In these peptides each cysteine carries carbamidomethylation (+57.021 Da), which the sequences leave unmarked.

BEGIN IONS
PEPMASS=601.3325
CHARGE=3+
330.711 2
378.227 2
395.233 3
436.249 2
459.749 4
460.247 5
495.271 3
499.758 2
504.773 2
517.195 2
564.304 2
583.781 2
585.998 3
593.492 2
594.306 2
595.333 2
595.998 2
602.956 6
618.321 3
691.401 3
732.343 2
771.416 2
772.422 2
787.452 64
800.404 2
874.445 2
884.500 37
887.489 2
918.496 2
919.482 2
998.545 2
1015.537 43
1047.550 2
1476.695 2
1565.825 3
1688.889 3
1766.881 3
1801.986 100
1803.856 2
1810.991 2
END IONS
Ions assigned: y6 at 787.452; y7 +M at 918.496; y7^2 at 459.749; y8 +E at 1047.550; y14 at 1688.889; b7^2 at 378.227; b8 +E at 884.500; b9 +M at 1015.537; b9-NH3^2 at 499.758; precursor-H2O^3 at 595.333; precursor at 1801.986
Interpretation: LPRPPPPEMPESLK(hib)K
Probability: 0.30
Alternative assignments: LPRPPPPEMPESLKK(hib) 0.10; something else 0.60
Observed mass: 1800.976 Da

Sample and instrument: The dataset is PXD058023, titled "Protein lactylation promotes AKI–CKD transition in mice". Sample from Mus musculus. Kidney tissue ground in liquid nitrogen and lysed in 8 M urea with deacetylase inhibitors (NAM, TSA). Proteins reduced with DTT, alkylated with iodoacetamide and digested with trypsin. Lactyl-lysine peptides enriched, analysed by LC-MS/MS on a timsTOF Pro. Sample conditions: material: kidney. The enzyme used for digestion was trypsin. The peptides were measured on timsTOF Pro. Multiply charged fragments may be listed at their singly charged m/z, since the data were charge-deconvoluted.